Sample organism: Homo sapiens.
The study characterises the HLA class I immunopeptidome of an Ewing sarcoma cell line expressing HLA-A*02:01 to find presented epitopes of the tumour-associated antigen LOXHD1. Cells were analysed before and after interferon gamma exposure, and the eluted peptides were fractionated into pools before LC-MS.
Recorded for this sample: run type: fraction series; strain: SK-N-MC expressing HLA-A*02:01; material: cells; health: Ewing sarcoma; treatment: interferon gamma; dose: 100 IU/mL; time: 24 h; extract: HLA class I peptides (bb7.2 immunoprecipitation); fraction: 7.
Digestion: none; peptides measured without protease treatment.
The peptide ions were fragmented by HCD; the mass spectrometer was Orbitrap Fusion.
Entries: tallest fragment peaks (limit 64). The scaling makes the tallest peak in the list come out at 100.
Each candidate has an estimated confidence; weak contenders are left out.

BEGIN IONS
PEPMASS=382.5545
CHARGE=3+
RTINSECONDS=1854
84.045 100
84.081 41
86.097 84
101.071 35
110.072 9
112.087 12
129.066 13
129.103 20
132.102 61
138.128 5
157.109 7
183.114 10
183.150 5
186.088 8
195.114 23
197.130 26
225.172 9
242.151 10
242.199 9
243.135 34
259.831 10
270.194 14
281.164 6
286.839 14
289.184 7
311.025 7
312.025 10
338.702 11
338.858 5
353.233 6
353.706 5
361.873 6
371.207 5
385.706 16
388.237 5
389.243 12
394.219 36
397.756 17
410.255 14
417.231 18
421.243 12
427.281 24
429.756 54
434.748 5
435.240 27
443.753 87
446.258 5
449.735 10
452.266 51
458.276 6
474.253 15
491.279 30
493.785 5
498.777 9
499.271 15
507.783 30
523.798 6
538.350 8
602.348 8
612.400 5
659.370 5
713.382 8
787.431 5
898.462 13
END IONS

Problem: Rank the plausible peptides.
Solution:
1) RLM[Oxidation]GKGQVQL 99%

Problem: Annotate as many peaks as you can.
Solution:
mz,ion
84.045,Imm-Q-NH3
443.753,b8 2+
86.097,Imm-L/I
132.102,y1
84.081,Imm-K-NH3
394.219,b7 2+
101.071,Imm-Q
243.135,y2-NH3
507.783,b9 2+
435.240,b8-NH3 2+
417.231,b3
385.706,b7-NH3 2+
474.253,b4
499.271,b9-NH3 2+
270.194,b2
410.255,b4-CH4SO
112.087,Imm-R-NH3
242.151,y2-H2O
242.199,a2
498.777,b9-H2O 2+
538.350,b5-CH4SO
186.088,int(GQ)
602.348,b5
353.233,b3-CH4SO
371.207,int(GKGQ)
434.748,b8-H2O 2+
787.431,b7
446.258,a4
659.370,b6

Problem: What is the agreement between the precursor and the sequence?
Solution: Theoretical m/z 382.5535; mass error +2.6 ppm.

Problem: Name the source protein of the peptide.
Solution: Breakpoint cluster region protein (BCR, P11274), residues 996 to 1005.

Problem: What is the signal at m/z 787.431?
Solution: m/z 787.431 = b7; the first 7 residues (RLMGKGQ), charge 1+.